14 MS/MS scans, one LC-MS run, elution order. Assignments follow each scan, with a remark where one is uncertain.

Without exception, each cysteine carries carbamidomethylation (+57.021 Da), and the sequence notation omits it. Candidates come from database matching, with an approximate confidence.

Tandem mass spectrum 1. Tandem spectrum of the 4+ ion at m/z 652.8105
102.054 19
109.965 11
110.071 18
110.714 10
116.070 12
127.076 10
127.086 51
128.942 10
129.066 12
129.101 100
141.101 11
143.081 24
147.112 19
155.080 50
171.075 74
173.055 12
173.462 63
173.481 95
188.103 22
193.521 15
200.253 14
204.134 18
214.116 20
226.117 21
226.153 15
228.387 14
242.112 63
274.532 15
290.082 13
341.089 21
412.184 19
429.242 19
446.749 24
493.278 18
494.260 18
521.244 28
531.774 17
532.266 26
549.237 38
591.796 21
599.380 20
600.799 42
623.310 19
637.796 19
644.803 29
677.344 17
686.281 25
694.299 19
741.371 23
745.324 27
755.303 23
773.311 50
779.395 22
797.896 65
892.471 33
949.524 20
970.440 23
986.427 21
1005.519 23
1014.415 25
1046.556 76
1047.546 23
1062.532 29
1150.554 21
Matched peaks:
129.101,y1-H2O
1046.556,y12
797.896,y18++
242.112,internal P(+15.99)GA
773.311,b8
549.237,internal P(+15.99)GAP(+15.99)GH
532.266,y18+++
686.281,b7
1014.415,b11
446.749,y10++
741.371,y17++
755.303,b8-H2O
986.427,a11
226.117,internal GPA
147.112,y1
102.054,Imm-E
429.242,y5
694.299,b23+++
110.071,Imm-H
204.134,y2
677.344,y15++
173.055,b2
Ranked matches:
* GDRGENGSP(+15.99)GAP(+15.99)GAP(+15.99)GHPGPP(+15.99)GPVGPAGK (unlikely)

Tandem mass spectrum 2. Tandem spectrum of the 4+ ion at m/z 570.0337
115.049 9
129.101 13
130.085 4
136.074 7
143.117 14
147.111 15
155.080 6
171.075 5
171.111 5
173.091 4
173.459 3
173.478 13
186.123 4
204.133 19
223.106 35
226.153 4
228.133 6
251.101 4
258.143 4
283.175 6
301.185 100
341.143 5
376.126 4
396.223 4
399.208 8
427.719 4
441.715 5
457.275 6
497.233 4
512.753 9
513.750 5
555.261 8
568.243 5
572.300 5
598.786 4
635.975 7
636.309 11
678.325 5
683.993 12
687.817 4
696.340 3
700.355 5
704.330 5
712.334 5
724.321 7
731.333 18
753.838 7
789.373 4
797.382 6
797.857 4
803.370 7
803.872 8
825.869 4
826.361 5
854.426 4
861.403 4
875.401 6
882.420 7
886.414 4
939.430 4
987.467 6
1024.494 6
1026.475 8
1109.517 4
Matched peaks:
301.185,y3
204.133,y2
147.111,y1
143.117,internal GL-CO
129.101,y1-H2O
683.993,y23+++
636.309,y21+++ 13C
512.753,y12++
115.049,b2
399.208,y9++
635.975,y21+++
283.175,y3-H2O
457.275,y5
1024.494,y12
228.133,b3
155.080,internal GP
341.143,internal PGAD
712.334,b16++
700.355,y8
171.075,internal P(+15.99)G
572.300,y6
171.111,internal GL
130.085,y1-NH3
789.373,b18++
939.430,b22++
396.223,internal P(+15.99)GPK
497.233,internal PGADGV
226.153,internal PK
186.123,y2-H2O
854.426,y10
427.719,y10++
258.143,internal LGS
Ranked matches:
* GGLGSP(+15.99)GPKGDKGEP(+15.99)GGPGADGVPGK (possible)

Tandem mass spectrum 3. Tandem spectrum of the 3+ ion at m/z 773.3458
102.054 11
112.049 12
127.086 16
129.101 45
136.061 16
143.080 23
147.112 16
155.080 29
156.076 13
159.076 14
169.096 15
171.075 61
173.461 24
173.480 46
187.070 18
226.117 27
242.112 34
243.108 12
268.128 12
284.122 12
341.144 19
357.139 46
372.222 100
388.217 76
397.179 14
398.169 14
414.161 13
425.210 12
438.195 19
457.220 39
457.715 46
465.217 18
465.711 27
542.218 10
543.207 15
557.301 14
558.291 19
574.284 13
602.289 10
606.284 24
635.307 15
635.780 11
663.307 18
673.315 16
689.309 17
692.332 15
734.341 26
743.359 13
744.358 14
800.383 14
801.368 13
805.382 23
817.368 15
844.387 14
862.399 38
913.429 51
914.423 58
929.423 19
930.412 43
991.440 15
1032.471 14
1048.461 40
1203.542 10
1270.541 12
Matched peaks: -
Ranked matches: unknown

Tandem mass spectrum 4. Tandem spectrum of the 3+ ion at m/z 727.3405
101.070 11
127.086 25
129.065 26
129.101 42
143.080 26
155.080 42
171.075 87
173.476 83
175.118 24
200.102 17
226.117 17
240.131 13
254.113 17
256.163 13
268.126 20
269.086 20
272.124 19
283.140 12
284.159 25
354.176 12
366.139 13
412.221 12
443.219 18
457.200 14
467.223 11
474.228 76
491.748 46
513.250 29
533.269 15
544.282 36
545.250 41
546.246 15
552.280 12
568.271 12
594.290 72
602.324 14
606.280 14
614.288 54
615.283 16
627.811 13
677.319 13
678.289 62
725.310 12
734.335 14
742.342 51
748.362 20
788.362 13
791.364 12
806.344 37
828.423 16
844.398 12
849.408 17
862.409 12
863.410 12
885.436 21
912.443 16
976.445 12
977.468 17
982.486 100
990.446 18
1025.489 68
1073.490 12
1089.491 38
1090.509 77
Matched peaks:
474.228,y4
1025.489,y10-CH4SO
678.289,y6
614.288,y6-CH4SO
742.342,y7-CH4SO
545.250,y10++
1089.491,y10
806.344,y7
513.250,y10-CH4SO++
129.065,b2
284.159,internal P(+15.99)GL
175.118,y1
268.126,internal GPP(+15.99)
272.124,internal GTP(+15.99)
226.117,internal AGP
254.113,internal GTP(+15.99)-H2O
200.102,b3
615.283,y12-H2O++
912.443,y9-CH4SO
457.200,y4-NH3
734.335,b9
1073.490,b14-H2O
863.410,b11 13C
862.409,b11
976.445,y9
354.176,b5
791.364,b10
101.070,a2
467.223,b6
Ranked matches:
* GAAGPP(+15.99)GPP(+15.99)GAAGTP(+15.99)GLQGM(+15.99)P(+15.99)GER (possible)
* GAAGPPGP(+15.99)P(+15.99)GAAGTP(+15.99)GLQGM(+15.99)P(+15.99)GER (unlikely)
The site of the modification is ambiguous.

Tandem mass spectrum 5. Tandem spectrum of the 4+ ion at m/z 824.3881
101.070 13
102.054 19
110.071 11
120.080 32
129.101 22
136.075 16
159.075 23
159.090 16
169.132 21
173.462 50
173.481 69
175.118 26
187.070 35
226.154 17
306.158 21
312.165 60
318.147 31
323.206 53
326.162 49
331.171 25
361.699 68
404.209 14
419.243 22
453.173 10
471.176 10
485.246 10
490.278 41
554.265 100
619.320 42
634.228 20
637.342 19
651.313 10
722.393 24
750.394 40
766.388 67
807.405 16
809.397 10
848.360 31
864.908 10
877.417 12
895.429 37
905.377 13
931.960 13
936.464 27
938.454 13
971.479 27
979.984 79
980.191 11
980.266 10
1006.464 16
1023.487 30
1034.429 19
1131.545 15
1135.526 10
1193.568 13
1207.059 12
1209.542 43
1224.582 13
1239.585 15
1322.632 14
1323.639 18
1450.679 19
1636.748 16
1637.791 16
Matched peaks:
554.265,b6-H3PO4
979.984,y16++
766.388,y6
323.206,internal PPK
326.162,b7-H3PO4++
1209.542,y10
619.320,y5
490.278,y4
750.394,b8-H3PO4
895.429,y7
187.070,internal GE
120.080,Imm-F
848.360,b8
1023.487,y8
971.479,y16-NH3++
936.464,b10-H3PO4
175.118,y1
331.171,b3
159.075,internal GT
419.243,y3
306.158,y2
634.228,b6-H2O
1034.429,b10
1450.679,y12
102.054,Imm-E
637.342,internal PPKWQ
1323.639,y11 13C
226.154,internal PK
1006.464,y8-NH3
807.405,b9-H3PO4
1636.748,y13
159.090,Imm-W
404.209,b9-H3PO4++
1322.632,y11
905.377,b9
101.070,Imm-Q
877.417,y7-H2O
485.246,b5
651.313,b7-H3PO4
Ranked matches:
* SRSPGS(+79.97)PVGEGTGSPPKWQIGEQEFEALMR (probable)
Matched intensity: 67% | Cleavages seen: 18 of 29 | Residues whose order the peaks leave open: S1-S3, P4-G5, S6-V8, G11-S14, P15-K17, G21-E22

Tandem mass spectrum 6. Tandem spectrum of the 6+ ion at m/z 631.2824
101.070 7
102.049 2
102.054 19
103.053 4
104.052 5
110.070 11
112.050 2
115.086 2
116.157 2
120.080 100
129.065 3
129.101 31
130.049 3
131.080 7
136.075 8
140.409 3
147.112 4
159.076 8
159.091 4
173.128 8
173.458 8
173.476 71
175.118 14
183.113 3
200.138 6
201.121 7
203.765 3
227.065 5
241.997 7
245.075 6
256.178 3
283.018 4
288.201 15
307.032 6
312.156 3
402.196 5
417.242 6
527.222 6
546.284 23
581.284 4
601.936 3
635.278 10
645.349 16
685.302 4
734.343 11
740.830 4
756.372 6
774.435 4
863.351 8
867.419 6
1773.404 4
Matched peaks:
120.080,Imm-F
546.284,y4
102.054,Imm-E
645.349,y5
288.201,y2
175.118,y1
110.070,Imm-H
159.076,b2
131.080,a2
101.070,Imm-Q
245.075,internal DE
417.242,y3
200.138,internal AK
227.065,internal DE-H2O
402.196,b4
104.052,Imm-M
Ranked matches:
* SAKDSDDEEEVVHVDRDHFMDEFFEQVEEIR at M+1 (possible)

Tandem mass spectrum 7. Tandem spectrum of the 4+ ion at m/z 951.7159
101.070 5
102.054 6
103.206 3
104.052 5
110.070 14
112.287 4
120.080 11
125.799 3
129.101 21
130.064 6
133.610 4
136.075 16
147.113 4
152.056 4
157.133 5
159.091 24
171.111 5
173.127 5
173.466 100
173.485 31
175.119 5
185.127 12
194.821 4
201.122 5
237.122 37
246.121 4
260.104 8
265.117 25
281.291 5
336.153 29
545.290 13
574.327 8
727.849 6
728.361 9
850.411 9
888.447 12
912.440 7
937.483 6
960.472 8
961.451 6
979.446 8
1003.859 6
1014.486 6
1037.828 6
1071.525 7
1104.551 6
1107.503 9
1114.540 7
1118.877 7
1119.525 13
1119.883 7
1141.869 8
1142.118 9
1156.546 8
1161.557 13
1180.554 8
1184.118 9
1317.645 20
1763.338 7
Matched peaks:
237.122,a2
336.153,b3
265.117,b2
159.091,Imm-W
1317.645,y12
136.075,Imm-Y
110.070,Imm-H
1161.557,y10
888.447,y8
1107.503,y21++
260.104,internal MGA
574.327,y5
1156.546,y31+++
1118.877,y30+++
727.849,y13++
102.054,Imm-E
104.052,Imm-M
175.119,y1
Ranked matches:
* TYAIMISRPAWLWGAEMGANEHGVCIANEAINTR at M+1 (probable)
Matched intensity: 38% | Cleavages seen: 10 of 33 | Residues whose order the peaks leave open: T1-Y2, M5-W13, G14-E21, G23-V24, C25-I26, A27-E29, A30-T33

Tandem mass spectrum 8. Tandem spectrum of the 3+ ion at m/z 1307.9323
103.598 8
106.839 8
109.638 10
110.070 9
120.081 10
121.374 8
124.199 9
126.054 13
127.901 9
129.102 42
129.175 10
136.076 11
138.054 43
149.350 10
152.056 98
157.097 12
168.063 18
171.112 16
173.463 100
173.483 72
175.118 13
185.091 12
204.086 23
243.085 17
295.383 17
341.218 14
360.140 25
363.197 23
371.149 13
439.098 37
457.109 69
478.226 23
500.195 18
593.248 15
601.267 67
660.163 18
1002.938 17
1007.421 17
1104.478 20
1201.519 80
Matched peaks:
1201.519,y11
601.267,y11++
360.140,internal TEE
478.226,y4
363.197,y3
1104.478,y10
500.195,internal PTADD
1007.421,y9
593.248,y5
341.218,internal LGLG
175.118,y1
Ranked matches:
* MIKLGLGIDEDDPTADDTSAAVTEEMPPLEGDDDTSR at M+2 (possible)

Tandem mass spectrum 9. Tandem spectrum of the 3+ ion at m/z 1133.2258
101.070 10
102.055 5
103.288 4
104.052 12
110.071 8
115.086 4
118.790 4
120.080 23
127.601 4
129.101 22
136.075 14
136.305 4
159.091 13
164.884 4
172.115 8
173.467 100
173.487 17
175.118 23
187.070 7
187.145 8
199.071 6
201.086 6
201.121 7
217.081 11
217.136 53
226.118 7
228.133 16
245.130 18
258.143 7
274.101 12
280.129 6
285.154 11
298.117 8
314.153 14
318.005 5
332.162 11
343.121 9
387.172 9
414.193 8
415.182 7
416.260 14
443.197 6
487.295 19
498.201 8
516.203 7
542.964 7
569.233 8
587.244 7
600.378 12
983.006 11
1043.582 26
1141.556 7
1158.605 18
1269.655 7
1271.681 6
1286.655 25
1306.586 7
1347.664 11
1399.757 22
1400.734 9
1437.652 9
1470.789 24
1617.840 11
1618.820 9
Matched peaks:
217.136,a2
1043.582,y10
1470.789,y14
175.118,y1
120.080,Imm-F
1399.757,y13
487.295,y5
1158.605,y11
245.130,b2
228.133,internal VQ
314.153,b3-H2O
416.260,y4
159.091,Imm-W
104.052,Imm-M
600.378,y6
274.101,internal SEG
332.162,b3
217.081,internal SE
983.006,y18++
101.070,Imm-Q
414.193,internal GEVQ
1269.655,y12-NH3
587.244,b6-H2O
201.121,internal LS
516.203,internal WEAE
187.070,internal EG
443.197,b4-H2O
201.086,internal EA
199.071,internal SE-H2O
102.055,Imm-E
Ranked matches:
* MLSEGSVGEVQWEAEFFALQDSNNKLAGALR at M+1 (probable)
Matched intensity: 52% | Cleavages seen: 11 of 30 | Residues whose order the peaks leave open: M1-L2, E4-E13, A14-F17, L19-Q20, S22-K25, G28-L30

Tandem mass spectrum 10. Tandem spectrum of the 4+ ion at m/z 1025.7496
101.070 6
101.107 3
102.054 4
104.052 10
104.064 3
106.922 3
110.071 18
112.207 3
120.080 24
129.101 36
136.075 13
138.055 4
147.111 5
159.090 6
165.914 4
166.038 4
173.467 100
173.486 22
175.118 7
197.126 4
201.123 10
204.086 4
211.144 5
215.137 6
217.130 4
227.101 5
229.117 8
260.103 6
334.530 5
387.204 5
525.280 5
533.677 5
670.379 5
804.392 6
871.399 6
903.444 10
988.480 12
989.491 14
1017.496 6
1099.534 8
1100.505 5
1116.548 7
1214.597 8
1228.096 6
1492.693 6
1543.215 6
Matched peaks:
120.080,Imm-F
110.071,Imm-H
989.491,y8 13C
136.075,Imm-Y
988.480,y8
903.444,b8
1099.534,y9-NH3
175.118,y1
1116.548,y9
804.392,b7
101.070,Imm-Q
1228.096,y20++
102.054,Imm-E
101.107,a1
Ranked matches:
* KFDLGQDVIDFTGHALALYRTDDYLDQPCLETVNR at M+1 (possible)

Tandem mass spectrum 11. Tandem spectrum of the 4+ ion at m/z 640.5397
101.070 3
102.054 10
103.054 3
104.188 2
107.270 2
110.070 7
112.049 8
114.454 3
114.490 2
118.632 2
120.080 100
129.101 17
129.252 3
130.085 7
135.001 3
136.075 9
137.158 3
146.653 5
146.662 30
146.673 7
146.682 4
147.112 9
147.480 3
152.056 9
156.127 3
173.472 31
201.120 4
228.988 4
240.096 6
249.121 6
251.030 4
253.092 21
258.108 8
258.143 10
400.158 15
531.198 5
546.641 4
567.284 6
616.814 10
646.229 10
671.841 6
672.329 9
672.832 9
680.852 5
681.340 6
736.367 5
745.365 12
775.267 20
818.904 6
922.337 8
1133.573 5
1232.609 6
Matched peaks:
120.080,Imm-F
253.092,b2
775.267,b6
129.101,y1-H2O
400.158,b3
745.365,y12++
102.054,Imm-E
258.143,y2-H2O
616.814,y10++
646.229,b5
672.832,y11-NH3++ 13C
672.329,y11-NH3++
147.112,y1
258.108,internal EQ
922.337,b7
130.085,y1-NH3
110.070,Imm-H
818.904,y13++
567.284,y9++
240.096,internal EQ-H2O
1232.609,y10
671.841,y11-H2O++
1133.573,y9
736.367,y12-H2O++
680.852,y11++
531.198,b4
101.070,Imm-Q
Ranked matches:
* DHFMDEFFEQVEEIRGCIEK at M+1 (confident)
Matched intensity: 67% | Cleavages seen: 11 of 19 | Residues whose order the peaks leave open: D1-H2, E12-E19

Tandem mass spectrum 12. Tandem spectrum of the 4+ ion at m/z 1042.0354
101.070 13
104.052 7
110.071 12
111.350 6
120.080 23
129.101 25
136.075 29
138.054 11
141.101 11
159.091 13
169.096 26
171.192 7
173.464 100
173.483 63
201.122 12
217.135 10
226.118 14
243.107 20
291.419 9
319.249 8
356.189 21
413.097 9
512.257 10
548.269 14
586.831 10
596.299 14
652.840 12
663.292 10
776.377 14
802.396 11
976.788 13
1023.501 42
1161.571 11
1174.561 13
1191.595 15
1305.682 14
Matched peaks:
1023.501,b10
129.101,y1-H2O
1191.595,b12
596.299,b12++
548.269,y5
776.377,y7
1174.561,b12-NH3
101.070,Imm-Q
110.071,Imm-H
652.840,b13++
512.257,b10++
663.292,y6
104.052,Imm-M
Ranked matches:
* AVDHIN(+0.98)STIAPALISSGLSVVEQEKLDNLMLELDGTENK (possible)

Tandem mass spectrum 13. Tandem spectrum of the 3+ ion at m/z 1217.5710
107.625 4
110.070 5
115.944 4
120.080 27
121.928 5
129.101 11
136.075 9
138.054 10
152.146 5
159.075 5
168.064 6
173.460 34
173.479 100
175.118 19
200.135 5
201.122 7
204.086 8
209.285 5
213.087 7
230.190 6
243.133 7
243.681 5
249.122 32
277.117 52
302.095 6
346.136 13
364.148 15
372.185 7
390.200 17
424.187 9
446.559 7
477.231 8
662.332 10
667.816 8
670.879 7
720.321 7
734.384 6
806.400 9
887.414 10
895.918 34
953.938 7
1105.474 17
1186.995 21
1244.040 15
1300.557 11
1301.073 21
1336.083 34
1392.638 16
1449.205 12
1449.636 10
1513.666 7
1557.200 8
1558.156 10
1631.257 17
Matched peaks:
277.117,b2
895.918,y15++
1336.083,y23++
249.122,a2
120.080,Imm-F
1186.995,y20++
175.118,y1
390.200,b3
1105.474,y19++
1392.638,y24++
364.148,internal FSE
346.136,internal FSE-H2O
1300.557,y22++
887.414,y15-NH3++
136.075,Imm-Y
1557.200,y27++
667.816,y11++
477.231,internal IFSE
1513.666,y26++
372.185,b3-H2O
243.133,internal EL
159.075,internal SA
Ranked matches:
* EFIFSELLANLYSCGDQNTLMEESAEQAQRR at M+1 (probable)
Matched intensity: 50% | Cleavages seen: 12 of 30 | Residues whose order the peaks leave open: E1-F2, E6-L7, N10-L11, S13-D16, Q17-L20, M21-R30

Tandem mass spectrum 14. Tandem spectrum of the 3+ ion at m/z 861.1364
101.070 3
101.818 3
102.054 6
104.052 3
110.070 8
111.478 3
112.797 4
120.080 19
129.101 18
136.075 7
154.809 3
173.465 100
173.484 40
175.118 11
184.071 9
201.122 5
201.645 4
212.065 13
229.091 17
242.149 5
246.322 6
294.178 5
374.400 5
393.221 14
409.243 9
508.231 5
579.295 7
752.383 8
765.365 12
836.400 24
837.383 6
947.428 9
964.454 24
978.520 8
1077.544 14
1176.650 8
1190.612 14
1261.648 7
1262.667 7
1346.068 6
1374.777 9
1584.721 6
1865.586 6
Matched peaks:
836.400,y7
964.454,y8
120.080,Imm-F
229.091,b2
1077.544,y9
393.221,y3
1190.612,y10
212.065,b2-NH3
765.365,y6
175.118,y1
947.428,y8-NH3
409.243,internal PPTI
1176.650,y21++
1261.648,y11
579.295,y5
242.149,internal IQ
101.070,Imm-Q
Ranked matches:
* NNPPTIVQDKVLALIQAWADAFR at M+1 (confident)
Matched intensity: 42% | Cleavages seen: 10 of 22 | Residues whose order the peaks leave open: P3-L12, A19-D20, A21-F22

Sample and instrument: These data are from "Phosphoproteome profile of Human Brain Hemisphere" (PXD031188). The sample analysed here came from Homo sapiens. Phosphoproteome map of neuroanatomical regions of the human brain, comparing left and right hemispheres and regions. Tissue from each region and hemisphere was phospho-enriched and analysed by label-free LC-MS/MS. Sample details: material: brain, cerebellar vermis; hemisphere: left; extract: TiO2 phosphopeptide enrichment. Enzyme: trypsin. MS/MS on Orbitrap Fusion, fragmentation by HCD.